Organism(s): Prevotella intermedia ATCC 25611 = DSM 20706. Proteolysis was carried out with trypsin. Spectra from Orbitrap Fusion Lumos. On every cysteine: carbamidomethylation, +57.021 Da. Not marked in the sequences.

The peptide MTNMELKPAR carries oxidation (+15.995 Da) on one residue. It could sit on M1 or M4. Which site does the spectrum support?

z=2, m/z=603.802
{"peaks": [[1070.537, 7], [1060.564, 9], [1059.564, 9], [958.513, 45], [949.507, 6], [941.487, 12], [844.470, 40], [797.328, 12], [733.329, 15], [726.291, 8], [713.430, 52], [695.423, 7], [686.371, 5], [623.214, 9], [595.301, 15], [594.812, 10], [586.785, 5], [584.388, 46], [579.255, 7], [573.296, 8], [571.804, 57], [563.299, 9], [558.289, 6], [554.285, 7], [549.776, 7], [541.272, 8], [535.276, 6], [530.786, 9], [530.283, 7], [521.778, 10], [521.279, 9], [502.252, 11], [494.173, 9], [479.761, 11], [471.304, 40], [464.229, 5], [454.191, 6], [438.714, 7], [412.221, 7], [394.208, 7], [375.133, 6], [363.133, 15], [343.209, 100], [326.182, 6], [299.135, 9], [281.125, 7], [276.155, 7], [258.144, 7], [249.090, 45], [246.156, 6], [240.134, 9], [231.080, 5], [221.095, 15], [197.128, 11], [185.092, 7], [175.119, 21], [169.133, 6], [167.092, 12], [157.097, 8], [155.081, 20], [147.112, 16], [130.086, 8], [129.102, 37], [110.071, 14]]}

The fragment evidence, b2 at 249.090, y7 at 844.470 and y8 at 958.513, agrees with M1 but not with M4. The modification is placed on M1, which gives M[Oxidation]TNMELKPAR.

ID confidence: 0.99
Fragment ions: 175.12 [y1], 185.09 [b2-CH4SO], 221.10 [a2], 231.08 [b2-H2O], 246.16 [y2], 249.09 [b2], 299.14 [b3-CH4SO], 326.18 [y3-NH3], 343.21 [y3], 363.13 [b3], 375.13 [int. NME], 471.30 [y4], 479.76 [y8++], 494.17 [b4], 521.28 [y9-H2O++], 521.78 [y9-H2O++ isotope], 530.28 [y9++], 530.79 [y9++ isotope], 571.80 [precursor-CH4SO++], 584.39 [y5], 623.21 [b5], 695.42 [y6-H2O], 713.43 [y6], 844.47 [y7], 941.49 [y8-NH3], 958.51 [y8], 1059.56 [y9], 1060.56 [y9 isotope]